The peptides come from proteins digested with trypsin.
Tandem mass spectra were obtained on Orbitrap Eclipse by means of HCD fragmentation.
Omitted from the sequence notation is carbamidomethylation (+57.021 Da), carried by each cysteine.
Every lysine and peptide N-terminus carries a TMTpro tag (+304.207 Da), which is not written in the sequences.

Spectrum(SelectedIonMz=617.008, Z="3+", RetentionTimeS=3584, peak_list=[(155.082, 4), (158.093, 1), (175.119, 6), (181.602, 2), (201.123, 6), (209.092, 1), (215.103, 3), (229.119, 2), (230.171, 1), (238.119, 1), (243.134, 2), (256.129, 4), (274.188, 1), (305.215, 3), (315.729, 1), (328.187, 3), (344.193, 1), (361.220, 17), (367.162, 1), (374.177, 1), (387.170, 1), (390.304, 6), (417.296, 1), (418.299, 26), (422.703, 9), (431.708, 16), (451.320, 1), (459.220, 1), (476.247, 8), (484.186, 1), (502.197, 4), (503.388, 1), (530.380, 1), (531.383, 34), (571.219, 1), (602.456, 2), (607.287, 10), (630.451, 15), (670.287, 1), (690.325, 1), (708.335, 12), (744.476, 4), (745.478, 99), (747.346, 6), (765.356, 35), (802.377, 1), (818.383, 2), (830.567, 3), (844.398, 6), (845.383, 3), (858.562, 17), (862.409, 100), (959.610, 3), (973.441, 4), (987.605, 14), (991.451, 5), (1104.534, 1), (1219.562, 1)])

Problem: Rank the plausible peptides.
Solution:
1) ILVDLEPGTMDSVR (0.99)

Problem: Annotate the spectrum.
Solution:
y1: 175.119
y2: 274.188
y3: 361.220
y4: 476.247
y5: 607.287
y6: 708.335
y7: 765.356
y8: 862.409
y8^2+: 431.708
y9: 991.451
y10: 1104.534
y11: 1219.562
b1: 418.299
b2: 531.383
b3: 630.451
b4: 745.478
b5: 858.562
b6: 987.605
y1-17: 158.093
y3-17: 344.193
y4-17: 459.220
y6-18: 690.325
y7-18: 747.346
y7-18^2+: 374.177
y8-18: 844.398
y8-17: 845.383
y8-18^2+: 422.703
y9-18: 973.441
a1: 390.304
a2: 503.388
a3: 602.456
a5: 830.567
a6: 959.610
internal PG: 155.082
internal DL-28: 201.123
internal VD: 215.103
internal DL: 229.119
internal PGT-18: 238.119
internal LE: 243.134
internal PGT: 256.129
internal LVD: 328.187
internal PGTM: 387.170
internal PGTMD: 502.197
tag ion: 305.215

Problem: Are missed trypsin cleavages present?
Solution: Count: 0.

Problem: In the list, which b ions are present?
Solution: b1, b2, b3, b4, b5 and b6.